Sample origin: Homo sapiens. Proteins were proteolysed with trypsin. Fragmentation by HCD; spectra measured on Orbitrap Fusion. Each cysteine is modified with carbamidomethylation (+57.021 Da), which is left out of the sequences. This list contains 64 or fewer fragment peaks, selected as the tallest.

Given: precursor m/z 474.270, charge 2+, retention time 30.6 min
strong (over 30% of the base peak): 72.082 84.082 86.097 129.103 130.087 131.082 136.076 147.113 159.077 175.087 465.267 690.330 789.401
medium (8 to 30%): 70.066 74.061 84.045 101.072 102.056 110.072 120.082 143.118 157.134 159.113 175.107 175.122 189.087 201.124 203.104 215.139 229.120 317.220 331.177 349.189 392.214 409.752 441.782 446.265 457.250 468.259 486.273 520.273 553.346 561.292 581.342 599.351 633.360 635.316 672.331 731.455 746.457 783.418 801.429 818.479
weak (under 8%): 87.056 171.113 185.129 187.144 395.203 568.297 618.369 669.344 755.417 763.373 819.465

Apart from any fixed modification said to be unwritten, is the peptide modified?
Yes, it is modified: oxidation on W6.

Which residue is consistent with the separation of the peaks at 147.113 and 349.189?
Spacing 202.076 -> tryptophan (W) with oxidation, residue mass 202.074.

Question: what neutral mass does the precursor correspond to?
The m/z less the proton mass (1.00728), all multiplied by 2, is 946.525 Da.

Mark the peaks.
147.113	y1 +K
349.189	y2 +W[Oxidation]
618.369	y4 +RI
731.455	y5 +L
818.479	y6 +S
409.752	y6²⁺
486.273	b4
599.351	b5 +I
801.429	b6 +W[Oxidation]
129.103	y1-H2O
130.087	y1-NH3
331.177	y2-H2O
468.259	b4-H2O
581.342	b5-H2O
783.418	b6-H2O
392.214	b6-H2O²⁺
102.056	a1
189.087	a2
465.267	precursor-H2O²⁺
84.045	imm E-H2O
84.082	imm K-NH3
86.097	imm L/I

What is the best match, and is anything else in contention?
{"ESLRIW[Oxidation]K": "fairly confident"}

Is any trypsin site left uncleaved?
Cleavage did not occur after R4; the total is 1.

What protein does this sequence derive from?
FAS-associated death domain protein (FADD, Q13158), residues 143 to 149.